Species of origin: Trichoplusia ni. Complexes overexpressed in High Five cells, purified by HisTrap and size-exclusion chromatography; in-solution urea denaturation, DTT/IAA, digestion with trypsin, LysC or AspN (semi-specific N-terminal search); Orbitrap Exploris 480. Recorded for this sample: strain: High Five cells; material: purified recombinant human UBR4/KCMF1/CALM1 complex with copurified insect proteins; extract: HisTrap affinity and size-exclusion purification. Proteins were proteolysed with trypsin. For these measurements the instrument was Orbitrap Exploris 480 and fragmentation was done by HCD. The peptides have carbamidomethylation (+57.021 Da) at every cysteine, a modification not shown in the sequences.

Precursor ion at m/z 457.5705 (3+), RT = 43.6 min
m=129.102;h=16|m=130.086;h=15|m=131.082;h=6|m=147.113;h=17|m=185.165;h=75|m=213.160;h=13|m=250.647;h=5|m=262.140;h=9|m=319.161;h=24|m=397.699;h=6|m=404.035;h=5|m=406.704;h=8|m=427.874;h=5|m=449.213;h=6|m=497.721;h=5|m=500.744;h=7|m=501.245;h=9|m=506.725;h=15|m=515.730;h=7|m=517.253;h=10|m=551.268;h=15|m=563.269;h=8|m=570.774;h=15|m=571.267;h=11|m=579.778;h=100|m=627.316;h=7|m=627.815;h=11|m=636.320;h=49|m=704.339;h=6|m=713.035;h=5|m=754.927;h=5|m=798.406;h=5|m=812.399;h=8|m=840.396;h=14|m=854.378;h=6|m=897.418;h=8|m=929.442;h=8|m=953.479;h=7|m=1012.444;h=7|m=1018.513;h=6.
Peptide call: VLGTAMRWHGDK
Estimated confidence: 99%
Modified residues: none
Monoisotopic mass: 1369.6925 Da
Cleavages seen: 9 of 11
Organism: Trichoplusia ni
Precursor neutral mass: 1369.690 Da
Stretches of unproven order: R7-H9
Annotated peaks: 147.113 y1, 262.140 y2, 319.161 y3, 798.406 y6, 929.442 y7, 500.744 y8²⁺, 551.268 y9²⁺, 579.778 y10²⁺, 636.320 y11²⁺, 213.160 b2, 129.102 y1-H2O, 130.086 y1-NH3, 570.774 y10-H2O²⁺, 571.267 y10-NH3²⁺, 627.316 y11-H2O²⁺, 185.165 a2